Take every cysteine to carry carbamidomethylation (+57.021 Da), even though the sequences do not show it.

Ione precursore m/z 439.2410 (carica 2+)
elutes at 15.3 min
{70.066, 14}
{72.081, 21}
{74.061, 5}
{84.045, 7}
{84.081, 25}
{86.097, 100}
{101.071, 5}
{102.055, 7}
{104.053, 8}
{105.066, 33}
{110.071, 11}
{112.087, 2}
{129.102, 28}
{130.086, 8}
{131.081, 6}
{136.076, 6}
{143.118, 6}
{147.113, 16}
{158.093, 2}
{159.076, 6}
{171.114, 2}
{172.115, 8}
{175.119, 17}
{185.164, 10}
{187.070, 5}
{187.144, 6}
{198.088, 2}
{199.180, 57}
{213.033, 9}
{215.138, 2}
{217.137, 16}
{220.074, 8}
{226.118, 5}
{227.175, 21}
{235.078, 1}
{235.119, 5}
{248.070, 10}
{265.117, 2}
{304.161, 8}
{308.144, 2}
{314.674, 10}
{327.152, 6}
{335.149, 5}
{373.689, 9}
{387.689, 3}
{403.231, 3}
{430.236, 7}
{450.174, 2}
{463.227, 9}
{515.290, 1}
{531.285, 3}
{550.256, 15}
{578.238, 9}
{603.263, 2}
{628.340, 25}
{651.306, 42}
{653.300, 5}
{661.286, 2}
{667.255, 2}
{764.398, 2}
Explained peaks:
  175.119 y1
  463.227 y4
  550.256 y5
  651.306 y6
  764.398 y7
  227.175 b2
  158.093 y1-NH3
  373.689 y7-H2O++
  199.180 a2
  430.236 parent-H2O++
  187.144 internal LT-CO
  215.138 internal LT
  74.061 imm. T
  86.097 imm. L/I
  112.087 imm. R-NH3
Peptide call: LLTSSSNR
Confidence: very high, 99%
PTMs: none | Calculated mass: 876.4665 Da | Precursor mass error: +1.1 ppm | Matched intensity: 44% | Backbone bonds with an ion: 5 of 7 | Order not fixed by the main ion series: S5-N7

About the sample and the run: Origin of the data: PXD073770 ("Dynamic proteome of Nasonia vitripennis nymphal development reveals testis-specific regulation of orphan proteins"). Sample organism: Nasonia vitripennis. The digest was prepared with trypsin. Data were collected on Q Exactive HF.